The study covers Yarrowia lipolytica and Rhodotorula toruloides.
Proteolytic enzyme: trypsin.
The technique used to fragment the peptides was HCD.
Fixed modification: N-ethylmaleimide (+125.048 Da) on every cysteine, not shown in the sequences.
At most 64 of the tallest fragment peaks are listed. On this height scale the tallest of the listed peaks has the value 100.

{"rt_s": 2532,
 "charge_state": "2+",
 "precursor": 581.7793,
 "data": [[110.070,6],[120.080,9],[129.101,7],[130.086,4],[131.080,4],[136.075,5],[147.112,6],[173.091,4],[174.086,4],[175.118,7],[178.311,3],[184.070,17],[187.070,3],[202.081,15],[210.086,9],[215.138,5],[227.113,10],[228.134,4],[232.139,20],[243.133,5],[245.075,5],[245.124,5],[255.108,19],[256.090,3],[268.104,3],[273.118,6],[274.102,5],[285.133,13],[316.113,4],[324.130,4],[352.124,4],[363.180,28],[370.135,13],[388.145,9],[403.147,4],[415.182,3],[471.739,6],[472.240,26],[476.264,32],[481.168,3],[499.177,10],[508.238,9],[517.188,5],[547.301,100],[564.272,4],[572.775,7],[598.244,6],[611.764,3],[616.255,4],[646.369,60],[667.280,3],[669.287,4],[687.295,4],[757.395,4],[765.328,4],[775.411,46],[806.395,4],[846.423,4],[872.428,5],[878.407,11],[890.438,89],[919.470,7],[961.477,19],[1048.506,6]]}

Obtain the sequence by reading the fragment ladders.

With a charge of 2+, the precursor at m/z 581.7793 amounts to 1161.544 Da as a neutral molecule.

y series, C-terminal end first, starting from the mass of water plus a proton (19.018):
y1 175.118: +156.100 = R
y2 232.139: +57.021 = G
y3 363.180: +131.041 = M
y4 476.264: +113.084 = L/I
y5 547.301: +71.037 = A
y6 646.369: +99.068 = V
y7 775.411: +129.042 = E
y8 890.438: +115.027 = D
y9 961.477: +71.039 = A
y10 1048.506: +87.029 = S
Last y ion to whole peptide (MH+): 114.05 = maybe N, or G + G

The b series is read from the N-terminus and starts from a proton (1.007):
b 202.081: +201.074 = a gap consistent with N + S
b 273.118: +71.037 = A
b 388.145: +115.027 = D
b 517.188: +129.043 = E
b 616.255: +99.067 = V
b 687.295: +71.040 = A

Reading, N- to C-terminus: [gap 114.05]SADEVALMGR (unresolved stretches are given as masses). Read L as L or I.

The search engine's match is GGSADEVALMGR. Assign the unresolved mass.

GG accounts for the 114.05 gap (calc. 114.043).
The whole peptide comes to 1161.545 Da, against 1161.544 measured.

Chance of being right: 99%
Peak assignments: 174.086: a3, 175.118: y1, 184.070: b3-H2O, 187.070: int(AD), 202.081: b3, 232.139: y2, 245.075: int(DE), 245.124: a4, 255.108: b4-H2O, 256.090: int(SAD-H2O), 273.118: b4, 274.102: int(SAD), 316.113: int(ADE), 363.180: y3, 370.135: b5-H2O, 388.145: b5, 403.147: int(SADE), 415.182: int(ADEV), 472.240: y9-H2O²⁺, 476.264: y4, 499.177: b6-H2O, 517.188: b6, 547.301: y5, 572.775: precursor-H2O²⁺, 598.244: b7-H2O, 616.255: b7, 646.369: y6, 669.287: b8-H2O, 687.295: b8, 757.395: y7-H2O, 775.411: y7, 872.428: y8-H2O, 890.438: y8, 961.477: y9, 1048.506: y10